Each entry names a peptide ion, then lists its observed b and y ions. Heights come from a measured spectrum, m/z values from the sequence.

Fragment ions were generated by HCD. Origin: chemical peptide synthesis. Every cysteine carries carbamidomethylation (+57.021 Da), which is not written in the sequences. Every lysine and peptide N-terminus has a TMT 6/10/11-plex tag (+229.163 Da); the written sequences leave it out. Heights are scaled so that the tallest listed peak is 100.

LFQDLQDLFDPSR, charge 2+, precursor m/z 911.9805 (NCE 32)
[1480.707, 6] y12
[1464.757, 33] b10
[1349.730, 3] b9
[1333.638, 2] y11
[1205.580, 2] y10
[1202.662, 4] b8
[1090.553, 18] y9
[1089.578, 18] b7
[977.469, 1] y8
[974.551, 4] b6
[849.410, 1] y7
[846.492, 5] b5
[734.383, 20] y6
[733.408, 19] b4
[621.299, 1] y5
[618.381, 5] b3
[490.323, 6] b2
[474.231, 2] y4
[359.204, 100] y3
[343.254, 13] b1
[175.119, 7] y1

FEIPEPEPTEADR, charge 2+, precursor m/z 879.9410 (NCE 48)
[1140.517, 2] y10
[914.421, 9] y8
[845.461, 5] b5
[716.418, 1] b4
[688.326, 20] y6
[619.365, 18] b3
[591.273, 1] y5
[506.281, 100] b2
[490.226, 4] y4
[377.239, 64] b1
[361.183, 16] y3
[290.146, 5] y2
[175.119, 62] y1

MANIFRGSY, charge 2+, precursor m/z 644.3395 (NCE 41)
[927.468, 15] y8
[856.431, 6] y7
[806.443, 13] b5
[742.388, 5] y6
[659.375, 47] b4
[629.304, 8] y5
[553.803, 3] b8^2
[546.291, 100] b3
[510.287, 2] b7^2
[482.236, 4] y4
[481.776, 5] b6^2
[432.248, 23] b2
[361.211, 19] b1
[269.113, 5] y2
[182.081, 15] y1

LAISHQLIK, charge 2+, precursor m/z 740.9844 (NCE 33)
[1138.715, 36] y8
[1105.693, 32] b8
[1067.677, 27] y7
[992.609, 33] b7
[954.593, 74] y6
[879.525, 40] b6
[867.561, 48] y5
[751.466, 34] b5
[730.502, 54] y4
[614.407, 49] b4
[602.444, 54] y3
[569.861, 13] y8^2
[553.350, 3] b8^2
[534.342, 3] y7^2
[527.375, 76] b3
[496.808, 13] b7^2
[489.360, 55] y2
[477.800, 3] y6^2
[440.266, 21] b6^2
[434.284, 4] y5^2
[414.291, 89] b2
[376.276, 100] y1
[343.254, 60] b1

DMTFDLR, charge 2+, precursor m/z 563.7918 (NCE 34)
[952.465, 2] b6
[839.381, 63] b5
[782.387, 4] y6
[724.354, 4] b4
[577.285, 7] b3
[476.238, 4] b2
[345.197, 7] b1
[288.203, 100] y2
[175.119, 12] y1

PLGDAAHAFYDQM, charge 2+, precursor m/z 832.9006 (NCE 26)
[1387.684, 5] b11
[1109.594, 14] b9
[1053.446, 4] y9
[962.526, 25] b8
[911.372, 8] y7
[891.489, 28] b7
[774.313, 8] y6
[758.375, 71] b12^2
[754.430, 28] b6
[694.346, 100] b11^2
[683.393, 5] b5
[636.832, 47] b10^2
[612.355, 18] b4
[556.207, 14] y4
[555.301, 65] b9^2
[481.766, 66] b8^2
[446.248, 27] b7^2
[440.307, 4] b2
[393.144, 6] y3
[278.117, 12] y2

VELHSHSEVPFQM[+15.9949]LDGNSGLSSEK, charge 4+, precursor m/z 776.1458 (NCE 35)
[1491.779, 2] b11
[1335.695, 2] y11
[1247.658, 29] b9
[1222.611, 6] y10
[1148.590, 18] b8
[1107.584, 8] y9
[1050.563, 3] y8
[1026.507, 2] b16^2
[1019.547, 5] b7
[997.996, 3] b15^2
[940.482, 2] b14^2
[936.520, 13] y7
[932.515, 9] b6
[883.940, 7] b13^2
[849.488, 25] y6
[810.423, 18] b12^2
[795.456, 17] b5
[792.466, 12] y5
[746.393, 20] b11^2
[708.424, 20] b4
[679.382, 81] y4
[672.859, 9] b10^2
[624.333, 100] b9^2
[592.350, 43] y3
[589.629, 5] b13^3
[574.799, 65] b8^2
[571.365, 14] b3
[540.617, 2] b12^3
[510.277, 15] b7^2
[505.318, 25] y2
[466.761, 12] b6^2
[458.281, 13] b2
[448.909, 4] b10^3
[416.558, 4] b9^3
[398.232, 3] b5^2
[376.276, 42] y1
[354.716, 2] b4^2
[329.239, 4] b1

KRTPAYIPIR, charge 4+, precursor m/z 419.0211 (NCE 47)
[829.493, 5] y7
[732.440, 3] y6
[661.403, 4] y5
[588.369, 4] b6^2
[587.428, 3] b1
[506.837, 20] b5^2
[498.340, 16] y4
[471.318, 12] b4^2
[422.792, 4] b3^2
[392.582, 5] b6^3
[385.256, 65] y3
[372.268, 8] b2^2
[338.227, 4] b5^3
[314.548, 2] b4^3
[294.218, 12] b1^2
[288.203, 17] y2
[248.515, 12] b2^3
[193.132, 8] y3^2
[175.119, 100] y1

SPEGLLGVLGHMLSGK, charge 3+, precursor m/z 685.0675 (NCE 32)
[1152.683, 46] b10
[1095.661, 38] b9
[982.577, 38] b8
[901.513, 15] y6
[883.509, 38] b7
[869.000, 15] y15^2
[826.487, 15] b6
[767.437, 46] b13^2
[764.454, 85] y5
[755.952, 15] y13^2
[713.403, 23] b5
[710.895, 62] b12^2
[645.374, 100] b11^2
[633.413, 92] y4
[520.329, 77] y3
[479.771, 15] y7^2
[451.260, 54] y6^2
[433.297, 38] y2
[376.276, 46] y1
[317.202, 15] b1

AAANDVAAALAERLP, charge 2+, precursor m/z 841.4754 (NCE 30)
[1453.796, 4] b13
[1381.743, 16] y14
[1310.706, 15] y13
[1297.695, 8] b12
[1239.669, 12] y12
[1168.652, 5] b11
[1125.626, 7] y11
[1097.615, 10] b10
[1010.599, 46] y10
[984.531, 16] b9
[913.494, 16] b8
[911.531, 19] y9
[842.457, 45] b7
[783.944, 87] b14^2
[771.420, 17] b6
[769.457, 11] y7
[727.402, 100] b13^2
[698.420, 9] y6
[672.351, 71] b5
[585.336, 13] y5
[557.324, 11] b4
[514.298, 5] y4
[443.282, 21] b3
[385.256, 23] y3
[372.244, 27] b2
[301.207, 34] b1
[229.155, 3] y2
[116.071, 3] y1

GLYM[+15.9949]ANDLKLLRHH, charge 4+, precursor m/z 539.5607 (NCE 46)
[781.412, 2] b5
[723.431, 3] y10^2
[710.374, 8] b4
[687.912, 4] y9^2
[675.405, 5] y5
[630.891, 5] y8^2
[573.377, 6] y7^2
[563.339, 95] b3
[562.321, 6] y4
[516.835, 6] y6^2
[449.237, 4] y3
[400.276, 100] b2
[293.136, 6] y2
[287.192, 33] b1
[156.077, 52] y1